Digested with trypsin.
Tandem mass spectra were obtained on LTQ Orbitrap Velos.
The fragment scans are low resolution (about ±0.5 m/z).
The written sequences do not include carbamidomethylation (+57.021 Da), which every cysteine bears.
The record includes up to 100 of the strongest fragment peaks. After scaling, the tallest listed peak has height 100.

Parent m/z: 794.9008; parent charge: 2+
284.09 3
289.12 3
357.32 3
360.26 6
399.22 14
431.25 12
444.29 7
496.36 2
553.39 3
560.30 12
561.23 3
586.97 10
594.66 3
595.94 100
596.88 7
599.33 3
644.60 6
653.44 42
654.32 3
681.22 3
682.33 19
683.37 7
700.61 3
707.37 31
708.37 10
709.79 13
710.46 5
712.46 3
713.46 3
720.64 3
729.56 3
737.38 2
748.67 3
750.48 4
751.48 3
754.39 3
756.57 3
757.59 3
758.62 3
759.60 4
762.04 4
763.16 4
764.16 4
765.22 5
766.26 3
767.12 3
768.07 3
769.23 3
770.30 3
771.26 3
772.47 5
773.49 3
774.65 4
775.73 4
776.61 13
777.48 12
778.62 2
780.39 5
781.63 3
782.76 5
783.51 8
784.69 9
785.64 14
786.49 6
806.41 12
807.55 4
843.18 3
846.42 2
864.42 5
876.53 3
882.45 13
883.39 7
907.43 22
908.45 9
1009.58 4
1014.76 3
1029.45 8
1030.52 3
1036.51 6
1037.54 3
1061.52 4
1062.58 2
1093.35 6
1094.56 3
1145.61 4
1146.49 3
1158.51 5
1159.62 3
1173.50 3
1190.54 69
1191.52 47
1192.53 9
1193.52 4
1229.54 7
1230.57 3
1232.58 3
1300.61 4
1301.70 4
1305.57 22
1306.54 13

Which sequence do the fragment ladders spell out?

The precursor m/z of 794.9008 at charge 2+ translates to a neutral mass of 1587.787 Da.

y series, C-terminal end first, starting from the mass of water plus a proton (19.018):
y2 289.12: +270.10 = a mass that would fit N + R
y3 360.26: +71.14 = A
y4 431.25: +70.99 = A
y5 560.30: +129.05 = E
y6 707.37: +147.07 = F
y7 806.41: +99.04 = V
y8 907.43: +101.02 = T
y9 1036.51: +129.08 = E
y11 1190.54: +154.03 = a mass that would fit G + P
y12 1305.57: +115.03 = D
From the last y ion to the whole peptide (MH+): 283.22 = a mass that would fit P + W

b ions in order from the N-terminus, measured from a proton (1.007):
b? 399.22: +398.21 = an unresolved gap
b? 496.36: +97.14 = P
b? 553.39: +57.03 = G
b? 682.33: +128.94 = E
b? 783.51: +101.18 = T
b? 882.45: +98.94 = V
b? 1029.45: +147.00 = F
b? 1158.51: +129.06 = E
b? 1229.54: +71.03 = A
b? 1300.61: +71.07 = A
MH+ minus water minus the last b ion: 270.17 = a mass that would fit N + R

Combined: <gap 283.22>DPGETVFEAA<gap 270.10>. These steps give only the mass of each gap.

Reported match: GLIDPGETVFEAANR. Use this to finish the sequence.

283.22 Da is GLI, whose residues add up to 283.190.
270.10 Da is NR, whose residues add up to 270.144.
Peptide mass: 1587.789 Da (calculated).

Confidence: firm
Explained peaks:
289.12 → y2
360.26 → y3
431.25 → y4
560.30 → y5
707.37 → y6
806.41 → y7
907.43 → y8
1036.51 → y9
1190.54 → y11
595.94 → y11 2+
1305.57 → y12
653.44 → y12 2+
709.79 → y13 2+
399.22 → b4
496.36 → b5
553.39 → b6
682.33 → b7
783.51 → b8
882.45 → b9
1029.45 → b10
1158.51 → b11
1229.54 → b12
1300.61 → b13
1173.50 → y11-NH3
586.97 → y11-H2O 2+
864.42 → b9-H2O
785.64 → parent-H2O 2+
561.23 → y5 M+1
683.37 → b7 M+1
708.37 → y6 M+1
807.55 → y7 M+1
883.39 → b9 M+1
908.45 → y8 M+1
1030.52 → b10 M+1
1037.54 → y9 M+1
1159.62 → b11 M+1
1191.52 → y11 M+1
1230.57 → b12 M+1
1301.70 → b13 M+1
1306.54 → y12 M+1